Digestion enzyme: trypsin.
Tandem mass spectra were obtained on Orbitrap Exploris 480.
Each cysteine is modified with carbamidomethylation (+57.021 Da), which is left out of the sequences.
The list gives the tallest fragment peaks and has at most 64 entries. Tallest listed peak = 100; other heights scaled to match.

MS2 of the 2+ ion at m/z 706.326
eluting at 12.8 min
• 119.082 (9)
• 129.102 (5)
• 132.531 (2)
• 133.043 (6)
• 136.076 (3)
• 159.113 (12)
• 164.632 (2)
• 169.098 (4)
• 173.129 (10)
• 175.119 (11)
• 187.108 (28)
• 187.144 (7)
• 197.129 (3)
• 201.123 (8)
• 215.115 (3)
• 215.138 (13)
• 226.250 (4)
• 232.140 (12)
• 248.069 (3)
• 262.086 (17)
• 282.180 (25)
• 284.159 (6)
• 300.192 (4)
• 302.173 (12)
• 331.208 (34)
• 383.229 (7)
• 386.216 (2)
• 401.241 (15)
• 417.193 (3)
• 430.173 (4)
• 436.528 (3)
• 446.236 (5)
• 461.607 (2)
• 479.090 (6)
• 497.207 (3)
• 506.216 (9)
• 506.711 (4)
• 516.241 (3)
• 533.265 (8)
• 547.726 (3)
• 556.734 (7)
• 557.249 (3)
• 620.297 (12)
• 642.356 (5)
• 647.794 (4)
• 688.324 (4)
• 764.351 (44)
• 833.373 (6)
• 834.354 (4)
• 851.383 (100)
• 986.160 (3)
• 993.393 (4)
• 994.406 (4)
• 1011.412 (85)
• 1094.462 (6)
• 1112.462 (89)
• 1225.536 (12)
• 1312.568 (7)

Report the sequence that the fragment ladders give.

For precursor m/z 706.326 and charge 2+: neutral mass 1410.637 Da.

y series | from C-terminus | start H2O + H+ (19.018):
y1 175.119: +156.101 = R
y2 232.140: +57.021 = G
y3 331.208: +99.068 = V
y4 446.236: +115.028 = tentatively D
y5 533.265: +87.029 = S
y6 620.297: +87.032 = S
y8 764.351: +144.054 = maybe G + S; order not shown
y9 851.383: +87.032 = S
y10 1011.412: +160.029 = C(+57.02)
y11 1112.462: +101.050 = T
y12 1225.536: +113.074 = L/I
y13 1312.568: +87.032 = S
Between the last y ion and the whole peptide (MH+): 99.08 = V

b series (read from the N-terminus; start 1.007, a proton):
b2 187.108: +186.101 = maybe S + V; order not shown
b3 300.192: +113.084 = L/I
b4 401.241: +101.049 = T

Result: VSLTCS<144.054>SS<115.028>VGR, incomplete where a mass is shown. Any L could be I.

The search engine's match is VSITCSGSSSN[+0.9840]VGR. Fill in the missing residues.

144.054: GS, 144.053 by calculation
115.028: N[+0.9840], 115.027 by calculation
The peptide's calculated mass is 1410.641 Da.

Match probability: 99%
Ions assigned: {"y9": 851.383, "y11": 1112.462, "y10": 1011.412, "y8": 764.351, "y3": 331.208, "b2": 187.108, "b3-H2O": 282.180, "internal-TC": 262.086, "b4": 401.241, "internal-IT": 215.138, "y6": 620.297, "y2": 232.140, "a2": 159.113, "internal-SIT": 302.173, "y12": 1225.536, "y1": 175.119, "internal-SI-CO": 173.129, "y10++": 506.216, "y5": 533.265, "internal-SI": 201.123, "y11++": 556.734, "internal-IT-CO": 187.144, "b4-H2O": 383.229, "y13": 1312.568, "internal-SIT-H2O": 284.159, "y11-H2O": 1094.462, "C(cam) immonium": 133.043, "y9-H2O": 833.373, "y4": 446.236, "b2-H2O": 169.098, "b3": 300.192, "y9-NH3": 834.354, "y10-H2O 13C": 994.406, "y10-H2O": 993.393, "y13-H2O++": 647.794, "y11-H2O++": 547.726, "y9-H2O++": 417.193, "y2-NH3": 215.115, "y5-NH3": 516.241, "internal-CS": 248.069, "y10-H2O++": 497.207, "internal-IT-H2O": 197.129}